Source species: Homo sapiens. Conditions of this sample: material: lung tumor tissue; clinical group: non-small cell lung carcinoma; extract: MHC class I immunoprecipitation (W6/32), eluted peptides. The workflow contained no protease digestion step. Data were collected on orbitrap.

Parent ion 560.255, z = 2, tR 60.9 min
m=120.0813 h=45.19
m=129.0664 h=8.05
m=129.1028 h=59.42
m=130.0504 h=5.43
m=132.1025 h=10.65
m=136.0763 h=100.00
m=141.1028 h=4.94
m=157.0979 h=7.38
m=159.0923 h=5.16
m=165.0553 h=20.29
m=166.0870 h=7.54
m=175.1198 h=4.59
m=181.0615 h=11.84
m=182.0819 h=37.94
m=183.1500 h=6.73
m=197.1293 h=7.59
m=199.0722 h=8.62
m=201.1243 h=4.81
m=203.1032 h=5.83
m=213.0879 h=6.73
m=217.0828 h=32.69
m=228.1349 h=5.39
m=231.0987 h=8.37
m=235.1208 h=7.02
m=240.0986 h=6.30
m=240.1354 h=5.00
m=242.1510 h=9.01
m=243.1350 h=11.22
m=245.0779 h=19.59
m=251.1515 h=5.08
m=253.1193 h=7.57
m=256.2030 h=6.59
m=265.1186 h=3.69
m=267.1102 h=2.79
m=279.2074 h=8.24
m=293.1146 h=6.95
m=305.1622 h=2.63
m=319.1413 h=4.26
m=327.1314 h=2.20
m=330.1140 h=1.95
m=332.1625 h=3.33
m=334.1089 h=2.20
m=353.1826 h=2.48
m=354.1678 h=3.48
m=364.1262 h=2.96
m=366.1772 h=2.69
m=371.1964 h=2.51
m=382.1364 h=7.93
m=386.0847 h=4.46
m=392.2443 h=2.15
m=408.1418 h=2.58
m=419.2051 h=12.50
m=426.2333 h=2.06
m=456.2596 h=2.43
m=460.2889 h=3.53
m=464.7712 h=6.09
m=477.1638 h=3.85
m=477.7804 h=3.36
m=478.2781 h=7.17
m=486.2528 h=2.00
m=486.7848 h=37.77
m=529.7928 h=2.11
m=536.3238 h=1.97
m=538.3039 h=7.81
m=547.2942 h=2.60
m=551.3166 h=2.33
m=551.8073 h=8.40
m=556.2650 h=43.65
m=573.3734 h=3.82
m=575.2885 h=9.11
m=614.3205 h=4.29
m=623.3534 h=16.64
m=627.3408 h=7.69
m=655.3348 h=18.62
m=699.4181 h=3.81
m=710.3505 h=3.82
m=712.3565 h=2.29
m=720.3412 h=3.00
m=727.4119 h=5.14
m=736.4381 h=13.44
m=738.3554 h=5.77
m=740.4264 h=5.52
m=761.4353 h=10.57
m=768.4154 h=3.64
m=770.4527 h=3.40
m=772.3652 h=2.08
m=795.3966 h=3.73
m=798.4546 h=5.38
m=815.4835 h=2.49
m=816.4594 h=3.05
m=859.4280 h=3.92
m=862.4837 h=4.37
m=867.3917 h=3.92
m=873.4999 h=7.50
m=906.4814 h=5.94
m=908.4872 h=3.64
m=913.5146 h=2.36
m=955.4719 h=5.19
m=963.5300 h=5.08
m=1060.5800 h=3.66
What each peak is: [(182.0819, "y1 +Y"), (253.1193, "y2 +A"), (575.2885, "b5"), (738.3554, "b6 +Y"), (867.3917, "b7 +E"), (240.1354, "b2-H2O"), (720.3412, "b6-H2O"), (547.2942, "a5"), (136.0763, "imm. Y")]
Interpretation: KEMSVYEAY (high)
PTMs: none; Elemental formula: C50H74N10O17S; Monoisotopic mass: 1118.4954 Da; Matched intensity: 20%; Bonds covered: 4 of 8; From protein: Plectin (PLEC, Q15149); Position in protein: 4287-4295; Observed mass: 1118.495 Da; Order not fixed by the main ion series: K1-V5